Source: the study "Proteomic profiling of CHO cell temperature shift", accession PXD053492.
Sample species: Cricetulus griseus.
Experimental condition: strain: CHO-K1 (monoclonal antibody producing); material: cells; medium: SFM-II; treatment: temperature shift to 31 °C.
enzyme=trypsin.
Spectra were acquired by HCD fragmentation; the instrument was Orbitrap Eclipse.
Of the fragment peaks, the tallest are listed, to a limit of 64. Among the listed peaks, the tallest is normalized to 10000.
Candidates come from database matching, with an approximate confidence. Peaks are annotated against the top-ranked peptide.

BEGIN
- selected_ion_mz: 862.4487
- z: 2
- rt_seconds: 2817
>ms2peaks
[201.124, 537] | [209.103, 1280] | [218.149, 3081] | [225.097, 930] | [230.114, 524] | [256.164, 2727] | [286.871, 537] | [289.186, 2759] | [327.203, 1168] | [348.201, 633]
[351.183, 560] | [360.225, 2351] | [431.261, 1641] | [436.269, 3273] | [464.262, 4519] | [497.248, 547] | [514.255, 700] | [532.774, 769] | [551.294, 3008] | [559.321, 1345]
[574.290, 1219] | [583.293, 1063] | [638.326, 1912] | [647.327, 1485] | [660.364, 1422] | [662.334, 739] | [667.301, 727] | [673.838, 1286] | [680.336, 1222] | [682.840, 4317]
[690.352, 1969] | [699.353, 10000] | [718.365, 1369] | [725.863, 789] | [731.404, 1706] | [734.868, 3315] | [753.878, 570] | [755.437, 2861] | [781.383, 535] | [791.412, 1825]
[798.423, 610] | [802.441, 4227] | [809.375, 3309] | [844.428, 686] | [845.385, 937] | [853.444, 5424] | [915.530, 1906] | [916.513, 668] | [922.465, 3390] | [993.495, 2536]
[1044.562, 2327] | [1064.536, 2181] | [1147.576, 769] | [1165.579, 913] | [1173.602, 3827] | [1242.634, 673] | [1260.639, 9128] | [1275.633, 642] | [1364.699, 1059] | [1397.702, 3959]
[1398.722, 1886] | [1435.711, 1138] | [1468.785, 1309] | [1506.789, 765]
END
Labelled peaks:
218.149	y2+
289.186	y3+
360.225	y4+
431.261	y5+
559.321	y6+
660.364	y7+
731.404	y8+
802.441	y9+
915.530	y10+
1044.562	y11+
1173.602	y12+
1260.639	y13+
1397.702	y14+
699.353	y14++
734.868	y15++
791.412	y16++
256.164	b3+
327.203	b4+
464.262	b5+
551.294	b6+
680.336	b7+
809.375	b8+
922.465	b9+
993.495	b10+
497.248	b10++
1064.536	b11+
532.774	b11++
1165.579	b12+
583.293	b12++
647.327	b13++
1364.699	b14+
682.840	b14++
1435.711	b15+
718.365	b15++
753.878	b16++
201.124	y2-NH3+
1242.634	y13-H2O+
690.352	y14-H2O++
725.863	y15-H2O++
662.334	b7-H2O+
1147.576	b12-H2O+
574.290	b12-H2O++
1275.633	b13-H2O+
638.326	b13-H2O++
673.838	b14-H2O++
436.269	a5+
781.383	a8+
853.444	prec-H2O++
209.103	int AH
225.097	int HS
230.114	int TQ
Shortlist:
* AALAHSEEIAATQAAAAK [secure, 99%]
Modified residues: none
Molecular formula: C73H122N22O26
Calculated mass: 1722.8901 Da
Matched intensity: 90%
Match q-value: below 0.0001